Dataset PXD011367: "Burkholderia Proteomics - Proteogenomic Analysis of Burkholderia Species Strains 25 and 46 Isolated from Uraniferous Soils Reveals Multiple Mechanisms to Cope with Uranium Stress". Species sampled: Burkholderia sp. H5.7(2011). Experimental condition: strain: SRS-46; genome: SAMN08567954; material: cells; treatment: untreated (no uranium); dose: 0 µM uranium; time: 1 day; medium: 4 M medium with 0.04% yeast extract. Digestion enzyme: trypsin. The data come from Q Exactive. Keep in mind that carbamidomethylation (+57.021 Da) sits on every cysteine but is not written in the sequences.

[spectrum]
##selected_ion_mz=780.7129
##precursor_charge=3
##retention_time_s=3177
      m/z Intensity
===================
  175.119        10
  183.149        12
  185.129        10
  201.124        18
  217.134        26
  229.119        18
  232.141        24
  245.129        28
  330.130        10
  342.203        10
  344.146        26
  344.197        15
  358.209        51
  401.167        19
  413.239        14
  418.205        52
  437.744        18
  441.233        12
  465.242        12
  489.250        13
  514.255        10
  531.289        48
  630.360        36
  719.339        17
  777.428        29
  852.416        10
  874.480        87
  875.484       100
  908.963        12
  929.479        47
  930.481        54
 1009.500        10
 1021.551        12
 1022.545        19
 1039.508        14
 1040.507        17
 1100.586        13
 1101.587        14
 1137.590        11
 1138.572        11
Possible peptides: {"IDDVAFQGGTAEDFPFVLGEGR": "99%"}
Molecular formula: C105H154N26O35
Monoisotopic mass: 2339.1070 Da
Backbone bonds with an ion: 11 of 21
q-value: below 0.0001
Precursor neutral mass: 2339.117 Da
Peak labels: {"y1": 175.119, "a2": 201.124, "FP-CO internal": 217.134, "b2": 229.119, "y2": 232.141, "FP internal": 245.129, "DDV internal": 330.130, "b3": 344.146, "PFV internal": 344.197, "DDVA internal": 401.167, "y4": 418.205, "y8^2": 437.744, "b5": 514.255, "y5": 531.289, "y6": 630.360, "y7": 777.428, "y8": 874.480, "y9": 1021.551}